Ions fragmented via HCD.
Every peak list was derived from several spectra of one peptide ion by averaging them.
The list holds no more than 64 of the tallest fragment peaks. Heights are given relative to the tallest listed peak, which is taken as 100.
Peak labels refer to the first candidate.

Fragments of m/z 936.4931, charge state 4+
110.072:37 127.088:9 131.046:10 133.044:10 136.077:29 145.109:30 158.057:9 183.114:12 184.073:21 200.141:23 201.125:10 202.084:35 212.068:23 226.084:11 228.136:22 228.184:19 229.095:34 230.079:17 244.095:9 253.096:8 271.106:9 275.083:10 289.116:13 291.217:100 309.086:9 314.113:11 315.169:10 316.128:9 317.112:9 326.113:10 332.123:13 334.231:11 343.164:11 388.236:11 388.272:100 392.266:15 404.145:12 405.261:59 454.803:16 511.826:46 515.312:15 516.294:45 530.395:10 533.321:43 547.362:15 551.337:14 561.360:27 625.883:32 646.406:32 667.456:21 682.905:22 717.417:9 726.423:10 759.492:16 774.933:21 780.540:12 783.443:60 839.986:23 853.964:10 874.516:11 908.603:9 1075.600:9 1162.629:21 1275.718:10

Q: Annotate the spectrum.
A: 110.072 imm. H, 133.044 imm. C(cam), 145.109 intact tag, 183.114 int(IS-H2O), 184.073 int(NS-H2O), 200.141 int(NI-CO), 201.125 int(IS), 202.084 int(NS), 226.084 int(EN-H2O), 228.136 int(NI), 229.095 int(NN), 230.079 int(ND), 244.095 int(EN), 271.106 int(NSS-H2O), 275.083 int(C(cam)N), 289.116 int(NSS), 291.217 y1+, 315.169 int(SNI), 316.128 int(NSN), 317.112 int(SND), 334.231 b3++, 343.164 int(NVE), 388.236 y2-NH3+, 404.145 int(SSND), 405.261 y2+, 454.803 b5++, 511.826 b6++, 515.312 y3-H2O+, 516.294 y3-NH3+, 530.395 b2+, 533.321 y3+, 561.360 b7++, 625.883 b8++, 646.406 y4+, 667.456 b3+, 682.905 b9++, 717.417 b10-H2O++, 726.423 b10++, 759.492 y5+, 774.933 b11-NH3++, 780.540 b4+, 783.443 b11++, 839.986 b12++, 874.516 y6+, 908.603 b5+, 1075.600 y8+, 1162.629 y9+, 1275.718 y10+

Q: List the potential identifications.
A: (itraq4)-K(itraq4)IHLQNVENSNIC(cam)NNSSNIISSNDLIQNK(itraq4)
Conf.: 99%